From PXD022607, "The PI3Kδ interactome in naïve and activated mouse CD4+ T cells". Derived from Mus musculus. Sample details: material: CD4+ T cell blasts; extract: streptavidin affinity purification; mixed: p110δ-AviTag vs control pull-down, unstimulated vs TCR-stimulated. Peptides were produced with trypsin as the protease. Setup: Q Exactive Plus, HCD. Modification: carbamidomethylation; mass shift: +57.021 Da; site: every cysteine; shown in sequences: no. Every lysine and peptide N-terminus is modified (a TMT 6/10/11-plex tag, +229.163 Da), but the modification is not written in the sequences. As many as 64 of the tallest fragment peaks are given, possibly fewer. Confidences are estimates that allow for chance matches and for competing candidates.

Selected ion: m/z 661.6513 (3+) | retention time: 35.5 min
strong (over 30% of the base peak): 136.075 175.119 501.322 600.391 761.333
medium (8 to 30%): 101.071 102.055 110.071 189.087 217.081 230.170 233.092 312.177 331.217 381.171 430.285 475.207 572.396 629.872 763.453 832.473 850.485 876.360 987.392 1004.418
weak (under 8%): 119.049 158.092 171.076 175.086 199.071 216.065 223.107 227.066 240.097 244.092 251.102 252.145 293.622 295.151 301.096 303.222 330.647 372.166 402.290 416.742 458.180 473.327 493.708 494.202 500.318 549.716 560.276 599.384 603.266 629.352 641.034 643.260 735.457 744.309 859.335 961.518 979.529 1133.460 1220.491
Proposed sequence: TVAVYSEQDTGQM[Dioxidation]HR, probability 90%
Formula: C79[13C]4H132N23[15N]O30S | Order taken from the database: none
Peaks accounted for: immonium Q (101.07) | immonium E (102.06) | immonium H (110.07) | immonium Y (136.08) | y1-17 (158.09) | y1 (175.12) | int(SE-28) (189.09) | int(SE-18) (199.07) | int(SE) (217.08) | int(YS-28) (223.11) | cleaved tag (230.17) | int(YS-18) (233.09) | int(QD) (244.09) | int(YS) (251.10) | y4-17(2+) (293.62) | y2-17 (295.15) | int(M[Dioxidation]H) (301.10) | a1 (303.22) | y2 (312.18) | y5(2+) (330.65) | b1 (331.22) | y6-18(2+) (372.17) | y6(2+) (381.17) | a2 (402.29) | b2 (430.29) | y3-17 (458.18) | a3 (473.33) | y3 (475.21) | y8-18(2+) (493.71) | y8-17(2+) (494.20) | b3 (501.32) | a4 (572.40) | b4 (600.39) | y4 (603.27) | y5-17 (643.26) | a5 (735.46) | y6-17 (744.31) | y6 (761.33) | b5 (763.45) | b6-18 (832.47) | b6 (850.49) | y7-17 (859.34) | y7 (876.36) | b7-18 (961.52) | b7 (979.53) | y8-17 (987.39) | y8 (1004.42) | y9 (1133.46) | y10 (1220.49)